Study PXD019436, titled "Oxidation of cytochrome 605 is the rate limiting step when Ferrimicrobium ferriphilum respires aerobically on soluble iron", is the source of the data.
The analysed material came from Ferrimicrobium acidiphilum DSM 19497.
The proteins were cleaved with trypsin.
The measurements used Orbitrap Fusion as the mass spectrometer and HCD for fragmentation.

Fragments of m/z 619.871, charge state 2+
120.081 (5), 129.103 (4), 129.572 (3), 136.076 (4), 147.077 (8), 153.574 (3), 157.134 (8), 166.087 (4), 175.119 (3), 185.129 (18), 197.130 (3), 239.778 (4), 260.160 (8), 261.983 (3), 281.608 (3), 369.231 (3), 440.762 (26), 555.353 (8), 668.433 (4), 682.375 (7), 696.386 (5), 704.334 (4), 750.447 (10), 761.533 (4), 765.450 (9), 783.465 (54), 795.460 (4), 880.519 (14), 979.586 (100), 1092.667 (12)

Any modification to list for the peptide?
None to report.

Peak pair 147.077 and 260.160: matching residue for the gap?
A difference of 113.083 is observed; it matches leucine or isoleucine (L/I), residue mass 113.084.

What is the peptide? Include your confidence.
ALLKELDPVLAG (very strong, 99%)

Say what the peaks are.
147.077 (y2), 157.134 (a2), 185.129 (b2), 197.130 (int(PV)), 260.160 (y3), 440.762 (b8(2+)), 555.353 (b5), 668.433 (b6), 765.450 (b7-H2O), 783.465 (b7), 880.519 (b8), 979.586 (b9), 1092.667 (b10)

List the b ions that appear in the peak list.
b2, b5, b6, b7, b8, b9 and b10.

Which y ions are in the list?
y2 and y3.